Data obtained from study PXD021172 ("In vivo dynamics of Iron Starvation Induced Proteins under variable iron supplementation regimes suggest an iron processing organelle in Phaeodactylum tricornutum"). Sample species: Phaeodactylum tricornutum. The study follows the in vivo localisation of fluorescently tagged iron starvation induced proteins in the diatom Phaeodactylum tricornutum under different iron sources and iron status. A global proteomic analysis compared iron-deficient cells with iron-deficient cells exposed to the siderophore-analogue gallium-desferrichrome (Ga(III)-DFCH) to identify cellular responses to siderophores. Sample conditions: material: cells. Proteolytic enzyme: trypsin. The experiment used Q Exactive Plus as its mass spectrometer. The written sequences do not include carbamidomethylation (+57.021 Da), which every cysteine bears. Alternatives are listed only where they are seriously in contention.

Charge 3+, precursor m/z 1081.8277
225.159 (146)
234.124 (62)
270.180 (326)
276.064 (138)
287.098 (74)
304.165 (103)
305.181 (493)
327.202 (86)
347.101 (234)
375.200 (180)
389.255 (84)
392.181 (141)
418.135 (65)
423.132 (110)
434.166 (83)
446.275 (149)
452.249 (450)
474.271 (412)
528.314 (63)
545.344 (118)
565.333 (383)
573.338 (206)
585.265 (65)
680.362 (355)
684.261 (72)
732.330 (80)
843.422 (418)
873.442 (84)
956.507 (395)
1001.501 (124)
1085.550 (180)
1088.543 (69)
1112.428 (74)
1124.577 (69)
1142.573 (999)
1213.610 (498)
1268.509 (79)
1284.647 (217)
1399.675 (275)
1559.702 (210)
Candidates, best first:
1) VAVFGVGDQQSYGDNFCDAAGELYDLFSAK [99%]
Mods: only the fixed ones | Monoisotopic mass: 3242.4503 Da | Error: +3.4 ppm | Share of listed intensity explained: 90% | Cleavages seen: 18 of 29 | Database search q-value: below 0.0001 | From protein: Flavodoxin-like domain-containing protein (PTTT1_LOCUS35102, A0A8J9X989) | Protein positions: 121-150 | Organism: Phaeodactylum tricornutum | Precursor neutral mass: 3242.461 Da | Residues the ladder does not order: V1-V3, F4-G5, G7-Q9, Y12-F16, S28-K30
Peak labels: [(1142.573, "y10"), (1213.610, "y11"), (305.181, "y3"), (452.249, "y4"), (843.422, "y7"), (474.271, "b5"), (956.507, "y8"), (565.333, "y5"), (680.362, "y6"), (270.180, "b3"), (1399.675, "y13"), (347.101, "internal CDA"), (1284.647, "y12"), (1559.702, "y14"), (573.338, "b6"), (375.200, "internal AVFG"), (1085.550, "y9"), (446.275, "a5"), (392.181, "internal LYD"), (276.064, "internal CD"), (1001.501, "b10"), (545.344, "a6"), (423.132, "internal FCD"), (304.165, "internal VFG"), (873.442, "b9"), (434.166, "internal GDNF"), (287.098, "internal GDN"), (1088.543, "b11"), (418.135, "internal CDAA")]